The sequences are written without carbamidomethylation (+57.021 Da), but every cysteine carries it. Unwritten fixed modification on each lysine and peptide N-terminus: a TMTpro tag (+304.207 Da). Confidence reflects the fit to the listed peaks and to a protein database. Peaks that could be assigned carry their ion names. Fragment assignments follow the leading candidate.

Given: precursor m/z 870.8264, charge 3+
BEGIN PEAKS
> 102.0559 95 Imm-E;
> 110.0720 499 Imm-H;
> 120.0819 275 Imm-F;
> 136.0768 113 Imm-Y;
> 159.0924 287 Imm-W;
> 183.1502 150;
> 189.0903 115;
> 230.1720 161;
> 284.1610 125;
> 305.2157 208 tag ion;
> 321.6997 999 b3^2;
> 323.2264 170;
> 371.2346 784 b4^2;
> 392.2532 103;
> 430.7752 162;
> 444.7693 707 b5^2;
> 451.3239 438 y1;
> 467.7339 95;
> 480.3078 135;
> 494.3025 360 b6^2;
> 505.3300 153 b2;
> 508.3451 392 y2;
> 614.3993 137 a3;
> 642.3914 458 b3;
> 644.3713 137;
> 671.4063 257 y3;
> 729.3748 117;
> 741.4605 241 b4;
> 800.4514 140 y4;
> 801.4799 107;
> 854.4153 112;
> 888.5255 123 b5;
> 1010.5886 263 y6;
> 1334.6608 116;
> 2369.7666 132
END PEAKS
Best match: SLHVFVLGEWQPLEYGK
How sure: 99%
Also possible: none
Modifications: only the fixed ones
Matched intensity: 78%
Bond coverage: 10 of 16
Protein: Acyl-CoA 6-desaturase (Fads2, Q9Z0R9)
Position in protein: 235-251
Protein's organism: Mus musculus
Precursor neutral mass: 2609.457 Da
Order not shown by the fragments: S1-L2, L7-Q11, P12-L13

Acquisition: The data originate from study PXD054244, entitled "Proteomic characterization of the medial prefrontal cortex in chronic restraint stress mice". Sample: Mus musculus. The sample: material: medial prefrontal cortex. The proteins were cleaved with trypsin. Run on Orbitrap Fusion Lumos.